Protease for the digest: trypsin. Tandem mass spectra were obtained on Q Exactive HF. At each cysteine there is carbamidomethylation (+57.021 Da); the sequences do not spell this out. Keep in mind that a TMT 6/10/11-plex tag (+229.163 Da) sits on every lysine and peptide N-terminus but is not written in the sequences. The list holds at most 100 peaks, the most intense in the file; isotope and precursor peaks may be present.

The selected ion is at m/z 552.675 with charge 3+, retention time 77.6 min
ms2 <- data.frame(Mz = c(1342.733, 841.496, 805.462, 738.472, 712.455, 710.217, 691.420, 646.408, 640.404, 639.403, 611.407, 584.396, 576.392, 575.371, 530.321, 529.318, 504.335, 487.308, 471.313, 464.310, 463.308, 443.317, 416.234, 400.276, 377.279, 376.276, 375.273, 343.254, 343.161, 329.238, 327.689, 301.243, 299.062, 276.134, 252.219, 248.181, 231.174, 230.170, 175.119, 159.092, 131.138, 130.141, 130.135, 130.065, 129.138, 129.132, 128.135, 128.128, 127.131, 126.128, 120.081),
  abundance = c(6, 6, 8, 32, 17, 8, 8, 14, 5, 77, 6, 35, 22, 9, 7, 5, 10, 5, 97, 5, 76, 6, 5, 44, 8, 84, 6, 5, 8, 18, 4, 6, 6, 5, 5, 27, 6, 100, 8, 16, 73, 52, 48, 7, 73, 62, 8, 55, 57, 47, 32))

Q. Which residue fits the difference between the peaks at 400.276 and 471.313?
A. The gap amounts to 71.037; the matching residue is alanine (A) at residue mass 71.037.

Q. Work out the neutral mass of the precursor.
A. It comes to 1655.003 Da, via (m/z − 1.00728) × 3.

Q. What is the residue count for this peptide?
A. Peptide length = 12 residues.

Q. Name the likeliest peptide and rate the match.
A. VAAPAVLNDISK (prob. 99%)

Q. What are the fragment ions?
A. 376.28 = y1 | 463.31 = y2 | 576.39 = y3 | 691.42 = y4 | 805.46 = y5 | 329.24 = b1 | 400.28 = b2 | 471.31 = b3 | 639.40 = b5 | 738.47 = b6 | 301.24 = a1 | 443.32 = a3 | 611.41 = a5 | 343.16 = int(LND) | 230.17 = tag ion | 126.13 = reporter | 127.13 = reporter | 128.13 = reporter | 128.14 = reporter | 129.13 = reporter | 129.14 = reporter | 130.14 = reporter | 130.14 = reporter | 131.14 = reporter | 231.17 = tag ion 13C | 377.28 = y1 13C | 464.31 = y2 13C | 640.40 = b5 13C

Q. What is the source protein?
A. Protein PRRC2C (Prrc2c, Q3TLH4), residues 1948 to 1959.

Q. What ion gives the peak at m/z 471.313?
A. The annotation at m/z 471.313 is b3, which stands for the first 3 residues (VAA), charge 1+.

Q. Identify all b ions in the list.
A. b1, b2, b3, b5 and b6.